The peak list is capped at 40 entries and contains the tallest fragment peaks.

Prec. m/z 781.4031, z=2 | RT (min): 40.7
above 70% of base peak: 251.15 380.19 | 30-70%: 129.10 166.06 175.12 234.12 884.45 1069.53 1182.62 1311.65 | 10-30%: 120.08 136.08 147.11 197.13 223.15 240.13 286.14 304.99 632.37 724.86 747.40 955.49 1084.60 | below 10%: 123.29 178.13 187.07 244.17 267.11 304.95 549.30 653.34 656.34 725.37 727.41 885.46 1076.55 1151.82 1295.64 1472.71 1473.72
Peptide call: LHELNAHDLSSVAR (99%)
Modifications: none | Chemical formula: C66H108N22O22 | Calculated mass: 1560.8009 Da | Precursor error: -5.9 ppm | Share of listed intensity explained: 57% | Cleavages seen: 9 of 13 | Source protein: Probable ATP-dependent RNA helicase DHX40 (Dhx40, Q6PE54)
Interpreted peaks:
251.15	b_2+
380.19	b_3+
884.45	y_8+
1182.62	y_11+
1311.65	y_12+
1069.53	y_10+
175.12	y_1+
747.40	y_7+
223.15	a_2+
632.37	y_6+
955.49	y_9+
724.86	y_13++
267.11	int. HE
656.34	y_12++

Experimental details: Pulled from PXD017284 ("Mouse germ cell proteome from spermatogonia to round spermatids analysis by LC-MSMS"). Organism of origin: Mus musculus. Experimental condition: material: male germ cells; fraction: fraction 2. Digestion enzyme: trypsin. Instrument and fragmentation method: Q Exactive HF, HCD.